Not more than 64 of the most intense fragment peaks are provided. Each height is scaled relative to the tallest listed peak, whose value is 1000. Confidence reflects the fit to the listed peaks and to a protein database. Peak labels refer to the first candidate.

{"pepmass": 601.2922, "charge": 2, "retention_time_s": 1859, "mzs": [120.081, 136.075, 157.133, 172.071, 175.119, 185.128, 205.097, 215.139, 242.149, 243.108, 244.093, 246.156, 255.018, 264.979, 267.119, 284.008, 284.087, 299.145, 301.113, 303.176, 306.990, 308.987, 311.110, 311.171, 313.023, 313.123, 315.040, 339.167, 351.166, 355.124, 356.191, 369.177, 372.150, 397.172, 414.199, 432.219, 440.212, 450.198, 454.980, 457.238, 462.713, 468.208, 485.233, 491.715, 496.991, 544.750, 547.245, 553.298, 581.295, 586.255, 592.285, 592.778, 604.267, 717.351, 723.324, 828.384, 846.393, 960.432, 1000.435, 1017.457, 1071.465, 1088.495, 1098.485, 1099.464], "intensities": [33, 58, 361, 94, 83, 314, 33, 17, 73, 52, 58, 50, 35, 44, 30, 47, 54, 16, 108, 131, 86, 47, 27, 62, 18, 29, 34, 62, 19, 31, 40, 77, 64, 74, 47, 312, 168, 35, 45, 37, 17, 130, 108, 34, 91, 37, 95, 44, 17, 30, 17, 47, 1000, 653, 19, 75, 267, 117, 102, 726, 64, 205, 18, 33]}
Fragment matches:
175.119: y1
246.156: y2
303.176: y3
432.219: y4
547.245: y5
604.267: y6
717.351: y7
846.393: y8
960.432: y9
1017.457: y10
1088.495: y11
544.750: y11^2
185.128: b2
242.149: b3
356.191: b4
485.233: b5
586.255: y6-H2O
828.384: y8-H2O
1000.435: y10-NH3
1071.465: y11-NH3
339.167: b4-NH3
468.208: b5-NH3
581.295: b6-NH3
157.133: a2
457.238: a5
592.285: precursor-H2O^2
592.778: precursor-NH3^2
172.071: GN internal
243.108: AGN internal
244.093: NE internal
301.113: GNE internal
372.150: AGNE internal
414.199: GNEL internal
Leading candidate: LAGNELGDEGAR - 0.99
Mods: none | Theoretical neutral mass: 1200.5735 Da | Precursor error: -3.0 ppm | Matched intensity: 80% | Taxon: Homo sapiens | Precursor neutral mass: 1200.570 Da

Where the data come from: Taxonomy: Homo sapiens. Fragmentation was carried out by HCD.